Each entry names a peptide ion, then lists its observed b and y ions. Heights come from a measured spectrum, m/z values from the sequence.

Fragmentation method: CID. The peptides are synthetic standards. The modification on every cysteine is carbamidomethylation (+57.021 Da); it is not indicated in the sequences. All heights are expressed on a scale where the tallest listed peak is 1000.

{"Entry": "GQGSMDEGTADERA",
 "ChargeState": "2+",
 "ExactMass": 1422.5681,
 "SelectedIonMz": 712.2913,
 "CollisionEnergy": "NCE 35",
 "peak_list": [[375.20, 1000, "y(3)"], [963.40, 890, "y(9)"], [719.33, 830, "y(7)"], [848.37, 680, "y(8)"], [1238.50, 660, "y(12)"], [561.26, 630, "y(5)"], [490.23, 480, "y(4)"], [1049.38, 440, "b(11)"], [619.75, 340, "y(12)++"], [1094.44, 330, "y(10)"], [667.77, 300, "b(13)++"], [1181.47, 220, "y(11)"], [576.21, 200, "b(6)"], [246.16, 130, "y(2)"], [591.24, 130, "y(11)++"], [934.36, 120, "b(10)"], [461.18, 90, "b(5)"], [683.78, 90, "y(13)++"], [863.32, 90, "b(9)"], [1178.43, 80, "b(12)"], [762.27, 70, "b(8)"], [243.11, 60, "b(3)"], [330.14, 50, "b(4)"], [547.72, 50, "y(10)++"], [424.69, 40, "y(8)++"], [482.20, 40, "y(9)++"], [705.25, 40, "b(7)"]]}

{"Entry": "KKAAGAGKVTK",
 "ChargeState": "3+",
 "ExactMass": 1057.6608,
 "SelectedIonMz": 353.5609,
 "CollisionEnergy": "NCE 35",
 "peak_list": [[465.79, 1000, "y(10)++"], [401.74, 500, "y(9)++"], [129.10, 406, "b(2)++"], [456.29, 312, "b(5)"], [330.71, 125, "y(7)++"], [532.35, 125, "y(5)"], [302.19, 94, "y(6)++"], [147.11, 62, "y(1)"], [264.17, 62, "b(6)++"], [266.68, 62, "y(5)++"], [328.23, 62, "b(3)"], [347.23, 62, "y(3)"], [366.22, 62, "y(8)++"], [406.26, 62, "b(9)++"], [248.16, 31, "y(2)"], [257.20, 31, "b(2)"], [399.27, 31, "b(4)"], [660.40, 31, "y(7)"]]}

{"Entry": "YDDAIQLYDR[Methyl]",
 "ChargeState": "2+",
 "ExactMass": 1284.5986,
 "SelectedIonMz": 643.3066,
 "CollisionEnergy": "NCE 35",
 "peak_list": [[708.37, 1000, "y(5)"], [578.25, 390, "b(5)"], [467.22, 380, "y(3)"], [580.31, 380, "y(4)"], [821.45, 310, "y(6)"], [465.16, 210, "b(4)"], [1007.52, 210, "y(8)"], [819.39, 200, "b(7)"], [706.30, 150, "b(6)"], [394.12, 140, "b(3)"], [304.16, 100, "y(2)"], [892.49, 80, "y(7)"], [982.45, 80, "b(8)"], [279.10, 70, "b(2)"], [1097.48, 40, "b(9)"], [446.75, 30, "y(7)++"], [189.13, 20, "y(1)"], [1122.54, 20, "y(9)"], [504.26, 10, "y(8)++"]]}

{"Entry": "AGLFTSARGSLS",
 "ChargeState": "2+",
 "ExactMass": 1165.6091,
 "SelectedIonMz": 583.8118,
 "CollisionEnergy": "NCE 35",
 "peak_list": [[531.29, 1000, "b(11)++"], [778.41, 580, "y(8)"], [948.49, 420, "b(10)"], [677.36, 410, "y(7)"], [490.27, 320, "b(5)"], [925.47, 260, "y(9)"], [804.44, 240, "b(8)"], [474.75, 210, "b(10)++"], [463.24, 200, "y(9)++"], [519.29, 200, "y(5)"], [519.78, 200, "y(10)++"], [389.22, 170, "b(4)"], [590.33, 150, "y(6)"], [242.15, 140, "b(3)"], [219.13, 120, "y(2)"], [363.19, 80, "y(4)"], [548.29, 70, "y(11)++"], [648.34, 60, "b(7)"], [577.30, 40, "b(6)"], [861.46, 40, "b(9)"], [1061.57, 30, "b(11)"], [389.71, 20, "y(8)++"], [306.17, 10, "y(3)"]]}

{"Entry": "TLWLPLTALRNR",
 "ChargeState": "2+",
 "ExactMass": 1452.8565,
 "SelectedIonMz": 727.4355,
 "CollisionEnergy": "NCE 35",
 "peak_list": [[940.57, 1000, "y(8)"], [620.37, 597, "y(10)++"], [470.79, 579, "y(8)++"], [401.22, 526, "b(3)"], [527.33, 246, "y(9)++"], [514.30, 193, "b(4)"], [611.36, 140, "b(5)"], [676.91, 140, "y(11)++"], [1279.75, 140, "b(11)"], [1053.65, 123, "y(9)"], [583.36, 105, "b(10)++"], [1165.71, 105, "b(10)"], [558.35, 88, "y(4)"], [640.38, 88, "b(11)++"], [896.52, 88, "b(8)"], [215.14, 70, "b(2)"], [629.38, 70, "y(5)"], [843.52, 70, "y(7)"], [289.16, 53, "y(2)"], [445.26, 53, "y(3)"], [825.49, 53, "b(7)"], [365.72, 35, "y(6)++"], [1009.61, 35, "b(9)"], [1239.73, 35, "y(10)"]]}

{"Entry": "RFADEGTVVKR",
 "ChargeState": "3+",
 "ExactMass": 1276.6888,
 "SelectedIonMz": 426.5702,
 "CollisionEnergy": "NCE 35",
 "peak_list": [[490.24, 1000, "b(4)"], [402.28, 860, "y(3)"], [501.35, 560, "y(4)"], [394.73, 440, "y(7)++"], [619.28, 320, "b(5)"], [304.18, 290, "b(2)"], [676.30, 240, "b(6)"], [777.35, 180, "b(7)"], [602.40, 110, "y(5)"], [561.30, 100, "y(10)++"], [375.21, 90, "b(3)"], [659.42, 90, "y(6)"], [389.18, 80, "b(7)++"], [876.42, 50, "b(8)"], [245.62, 30, "b(4)++"], [310.15, 20, "b(5)++"], [488.25, 20, "b(9)++"], [552.30, 20, "b(10)++"], [975.49, 20, "b(9)"]]}